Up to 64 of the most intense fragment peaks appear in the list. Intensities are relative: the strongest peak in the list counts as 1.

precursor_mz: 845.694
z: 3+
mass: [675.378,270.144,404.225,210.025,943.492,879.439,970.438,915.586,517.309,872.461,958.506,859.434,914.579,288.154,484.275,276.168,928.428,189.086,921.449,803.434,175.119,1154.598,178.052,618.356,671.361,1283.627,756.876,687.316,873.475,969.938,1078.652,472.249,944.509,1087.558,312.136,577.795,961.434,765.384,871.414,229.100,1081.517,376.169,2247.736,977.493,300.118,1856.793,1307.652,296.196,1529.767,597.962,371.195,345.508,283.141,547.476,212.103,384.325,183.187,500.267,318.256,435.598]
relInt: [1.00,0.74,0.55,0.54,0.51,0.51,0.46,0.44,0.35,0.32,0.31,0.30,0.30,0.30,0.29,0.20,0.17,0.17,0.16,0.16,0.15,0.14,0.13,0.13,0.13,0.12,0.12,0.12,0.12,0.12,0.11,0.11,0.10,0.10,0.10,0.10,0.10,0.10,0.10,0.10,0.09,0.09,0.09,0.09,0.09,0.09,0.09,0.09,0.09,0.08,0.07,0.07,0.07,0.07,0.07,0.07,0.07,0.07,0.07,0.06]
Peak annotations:
ion	m/z
y1	175.119
y2	276.168
y3	404.225
y4	517.309
y5	618.356
y6	675.378
y7	803.434
y8	970.438
b2	189.086
b3	288.154
y8-98	872.461
y9-98	943.492
y9-98^2+	472.249
y16-98^2+	928.428
b3-18	270.144
b5-98	484.275
b8-98	859.434
b9-98	958.506
b10-98	1087.558
internal PM	229.100
internal PMF	376.169
y8-98 isotope	873.475
y9-98 isotope	944.509
Candidate: STVLT[Phospho]PMFVET[Phospho]QAS[Phospho]QGTLQTR
ID confidence: very high
Mods: phosphorylation on T5, phosphorylation on T11 and phosphorylation on S14
Neutral mass: 2534.060 Da
Order taken from the database: S1-T2, L4-A13

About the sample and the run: The biological material was derived from Homo sapiens. The mass spectrometer used for acquisition was Q Exactive.